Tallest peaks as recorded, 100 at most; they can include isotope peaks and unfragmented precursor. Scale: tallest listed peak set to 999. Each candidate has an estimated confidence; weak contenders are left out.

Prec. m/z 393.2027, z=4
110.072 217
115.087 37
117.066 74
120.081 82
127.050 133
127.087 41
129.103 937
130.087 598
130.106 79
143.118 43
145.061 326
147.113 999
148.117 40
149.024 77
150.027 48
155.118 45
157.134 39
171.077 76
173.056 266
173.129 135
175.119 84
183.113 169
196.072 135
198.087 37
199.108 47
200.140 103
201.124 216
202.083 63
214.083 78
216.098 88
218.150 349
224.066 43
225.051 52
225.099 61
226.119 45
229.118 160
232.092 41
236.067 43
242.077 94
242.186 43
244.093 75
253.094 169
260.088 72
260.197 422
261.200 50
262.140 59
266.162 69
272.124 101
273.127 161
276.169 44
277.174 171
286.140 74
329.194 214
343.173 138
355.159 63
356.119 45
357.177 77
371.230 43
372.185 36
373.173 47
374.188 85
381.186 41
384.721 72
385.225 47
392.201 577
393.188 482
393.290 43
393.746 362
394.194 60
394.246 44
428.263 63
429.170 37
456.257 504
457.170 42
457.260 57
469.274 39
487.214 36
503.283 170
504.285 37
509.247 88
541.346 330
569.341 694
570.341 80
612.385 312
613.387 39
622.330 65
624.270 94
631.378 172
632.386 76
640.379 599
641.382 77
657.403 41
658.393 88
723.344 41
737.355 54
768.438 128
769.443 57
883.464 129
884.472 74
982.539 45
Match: IDGSNTVDHKNEIK, firm, 99%
Modified residues: none
Elemental formula: C65H108N20O25
Precursor error: +1.4 ppm
Protein match: 5'-3' exoribonuclease 1 (XRN1, Q8IZH2)
Protein's organism: Homo sapiens
Measured neutral mass: 1568.782 Da
Stretches of unproven order: I1-D2, N11-E12
Marked peaks: 110.072 [Imm-H]; 129.103 [y1-H2O+]; 130.087 [y1-NH3+]; 130.106 [y1-H2O+ M+1]; 147.113 [y1+]; 148.117 [y1+ M+1]; 201.124 [a2+]; 229.118 [b2+]; 242.077 [DGS-H2O internal]; 242.186 [y2-H2O+]; 260.088 [DGS internal]; 260.197 [y2+]; 261.200 [y2+ M+1]; 286.140 [b3+]; 355.159 [b4-H2O+]; 357.177 [NEI internal]; 371.230 [y3-H2O+]; 372.185 [KNE internal]; 373.173 [b4+]; 381.186 [DHK internal]; 384.721 [y6++]; 385.225 [y6++ M+1]; 487.214 [b5+]; 503.283 [y4+]; 504.285 [y4+ M+1]; 509.247 [HKNE internal]; 631.378 [y5+]; 632.386 [y5+ M+1]; 768.438 [y6+]; 769.443 [y6+ M+1]; 883.464 [y7+]; 884.472 [y7+ M+1]; 982.539 [y8+]

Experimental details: Sample from Homo sapiens. The sample: strain: HEK293T; material: cells; method: Q Exactive, data-dependent MS/MS. Digestion enzyme: trypsin. Fragment ions were generated by HCD.